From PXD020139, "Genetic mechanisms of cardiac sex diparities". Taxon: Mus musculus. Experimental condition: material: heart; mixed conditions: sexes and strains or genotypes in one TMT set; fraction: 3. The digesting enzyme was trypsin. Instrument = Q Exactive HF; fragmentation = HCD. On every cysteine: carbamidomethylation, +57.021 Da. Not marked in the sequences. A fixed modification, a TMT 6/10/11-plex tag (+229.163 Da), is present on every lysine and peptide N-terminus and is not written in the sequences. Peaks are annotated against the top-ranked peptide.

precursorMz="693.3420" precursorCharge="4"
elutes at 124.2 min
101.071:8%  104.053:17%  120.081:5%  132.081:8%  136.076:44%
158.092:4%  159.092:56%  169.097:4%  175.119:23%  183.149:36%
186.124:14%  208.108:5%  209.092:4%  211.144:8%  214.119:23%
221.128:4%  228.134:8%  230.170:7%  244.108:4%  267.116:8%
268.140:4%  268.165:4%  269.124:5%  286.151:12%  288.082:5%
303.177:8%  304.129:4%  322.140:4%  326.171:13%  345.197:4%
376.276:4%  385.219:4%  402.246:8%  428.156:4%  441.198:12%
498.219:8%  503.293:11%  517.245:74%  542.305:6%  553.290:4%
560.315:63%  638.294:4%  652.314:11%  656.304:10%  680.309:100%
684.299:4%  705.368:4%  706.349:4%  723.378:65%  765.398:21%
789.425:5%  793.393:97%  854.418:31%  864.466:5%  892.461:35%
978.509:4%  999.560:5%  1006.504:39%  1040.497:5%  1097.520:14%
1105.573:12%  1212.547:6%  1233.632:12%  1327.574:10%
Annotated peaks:
175.119: y1 +R
303.177: y2 +Q
402.246: y3 +V
503.293: y4 +T
560.315: y5 +G
723.378: y6 +Y
854.418: y7 +M
1040.497: y8 +W
1097.520: y9 +G
1212.547: y10 +D
1327.574: y11 +D
345.197: b1 +D
517.245: b3 +GD
680.309: b4 +Y
793.393: b5 +I
892.461: b6 +V
1006.504: b7 +N
1105.573: b8 +V
1233.632: b9 +Q
158.092: y1-NH3
286.151: y2-NH3
385.219: y3-NH3
542.305: y5-H2O
705.368: y6-H2O
706.349: y6-NH3
652.314: a4
765.398: a5
864.466: a6
978.509: a7
183.149: internal PI-CO
186.124: internal VN-CO
211.144: internal PI
214.119: internal VN
228.134: internal VQ
244.108: internal GW
288.082: internal DDG
304.129: internal YGT-H2O
322.140: internal YGT
326.171: internal PID
441.198: internal PIDD
498.219: internal PIDDG
684.299: internal PIDDGW
101.071: Imm-Q
104.053: Imm-M
136.076: Imm-Y
159.092: Imm-W
230.170: tag ion
Candidate sequences:
#1 DGDYIVNVQPIDDGWMYGTVQR | almost certain, 99%
Modified residues: only the fixed ones; Chemical formula: C120[13C]4H185N30[15N]O39S; Precursor mass error: +4.2 ppm; Intensity explained: 92%; Bond coverage: 19 of 21; Neutral mass: 2769.339 Da; Residues the ladder does not order: G2-D3, P10-I11